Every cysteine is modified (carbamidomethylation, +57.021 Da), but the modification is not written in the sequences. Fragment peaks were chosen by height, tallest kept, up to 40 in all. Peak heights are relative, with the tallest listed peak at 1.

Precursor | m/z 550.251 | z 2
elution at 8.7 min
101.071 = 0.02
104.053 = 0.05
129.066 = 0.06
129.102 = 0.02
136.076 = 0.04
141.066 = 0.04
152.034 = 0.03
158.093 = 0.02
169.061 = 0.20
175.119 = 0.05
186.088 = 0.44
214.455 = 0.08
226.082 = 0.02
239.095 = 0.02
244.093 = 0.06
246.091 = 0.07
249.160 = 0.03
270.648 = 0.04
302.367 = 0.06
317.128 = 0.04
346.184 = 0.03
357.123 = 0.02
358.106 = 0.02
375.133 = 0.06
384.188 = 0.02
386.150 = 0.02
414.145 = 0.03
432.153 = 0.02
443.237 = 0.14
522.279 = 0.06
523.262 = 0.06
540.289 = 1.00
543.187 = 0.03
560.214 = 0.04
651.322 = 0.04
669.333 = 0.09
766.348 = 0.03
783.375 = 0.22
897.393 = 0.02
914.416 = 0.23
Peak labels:
  175.119 y1 +R
  346.184 y3 +GN
  443.237 y4 +P
  540.289 y5 +P
  270.648 y5++
  669.333 y6 +E
  783.375 y7 +N
  914.416 y8 +M
  186.088 b2 +GQ
  317.128 b3 +M
  560.214 b5 +NE
  523.262 y5-NH3
  651.322 y6-H2O
  766.348 y7-NH3
  897.393 y8-NH3
  169.061 b2-NH3
  414.145 b4-NH3
  543.187 b5-NH3
  158.093 a2
  226.082 int. NE-H2O
  244.093 int. NE
  246.091 int. MN
  357.123 int. MNE-H2O
  375.133 int. MNE
  101.071 immonium Q
  104.053 immonium M
Top hit: GQMNEPPGNR
Chance of being right: 99%
Modifications: none | Backbone bonds with an ion: 7 of 9 | Species: Legionella pneumophila | Termini: one end was not made by the enzyme | Residues whose order the peaks leave open: G1-Q2, G8-N9

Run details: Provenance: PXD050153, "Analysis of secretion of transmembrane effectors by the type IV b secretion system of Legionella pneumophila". The sample analysed here came from Legionella pneumophila. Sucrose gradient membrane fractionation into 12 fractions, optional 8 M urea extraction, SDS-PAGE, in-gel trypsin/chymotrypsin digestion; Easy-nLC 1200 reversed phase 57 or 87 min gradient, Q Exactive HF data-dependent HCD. Proteolysis: trypsin. Peptide fragmentation: HCD.